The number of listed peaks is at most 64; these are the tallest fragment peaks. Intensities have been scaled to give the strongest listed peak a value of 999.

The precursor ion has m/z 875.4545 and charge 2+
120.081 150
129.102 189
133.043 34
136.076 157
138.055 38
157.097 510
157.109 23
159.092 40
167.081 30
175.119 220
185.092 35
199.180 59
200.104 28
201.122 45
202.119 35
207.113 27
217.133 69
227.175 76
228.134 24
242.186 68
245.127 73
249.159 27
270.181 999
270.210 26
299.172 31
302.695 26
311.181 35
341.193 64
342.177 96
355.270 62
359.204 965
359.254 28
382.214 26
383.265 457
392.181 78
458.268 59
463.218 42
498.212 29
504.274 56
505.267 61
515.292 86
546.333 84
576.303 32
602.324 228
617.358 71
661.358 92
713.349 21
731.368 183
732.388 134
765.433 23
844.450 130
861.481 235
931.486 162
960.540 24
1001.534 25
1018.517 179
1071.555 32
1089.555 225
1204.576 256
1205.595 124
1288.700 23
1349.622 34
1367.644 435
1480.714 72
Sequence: [+43.0058]-LLIYDASSLESGVPSR
ID confidence: 0.90
Mods: carbamylation on the N-terminus
Formula: C76H124N20O27
Theoretical neutral mass: 1748.8945 Da
Precursor error: -0.0 ppm
Protein match: Immunoglobulin kappa variable 1D-13 (IGKV1D-13, A0A0B4J2D9)
Organism: Homo sapiens
Neutral mass: 1748.894 Da
Stretches of unproven order: P14-S15
Explained peaks: a_1 (129.102), Imm-Y (136.076), b_1 (157.097), y_1-H2O (157.109), internal-PS-H2O (167.081), y_1 (175.119), internal-PS (185.092), internal-LI-CO (199.180), internal-SL (201.122), internal-LI (227.175), a_2 (242.186), y_2-NH3 (245.127), b_2 (270.181), y_3-H2O (341.193), y_3-NH3 (342.177), a_3 (355.270), y_3 (359.204), b_3 (383.265), internal-IYD (392.181), y_4 (458.268), internal-IYDA (463.218), internal-LIYD (505.267), y_5 (515.292), b_4 (546.333), y_6 (602.324), b_5 (661.358), y_7-H2O (713.349), y_7 (731.368), b_6 (732.388), y_8 (844.450), y_9 (931.486), b_9-H2O (1001.534), y_10 (1018.517), y_11-H2O (1071.555), y_11 (1089.555), y_12 (1204.576), y_13-H2O (1349.622), y_13 (1367.644), y_14 (1480.714)

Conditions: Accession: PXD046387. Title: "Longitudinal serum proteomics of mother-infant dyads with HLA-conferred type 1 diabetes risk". The sample comes from Homo sapiens. Recorded for this sample: material: serum; clinical group: HLA-conferred type 1 diabetes risk; time: time of delivery. Proteins were proteolysed with trypsin. Fragment spectra were generated by HCD and measured on Q Exactive HF.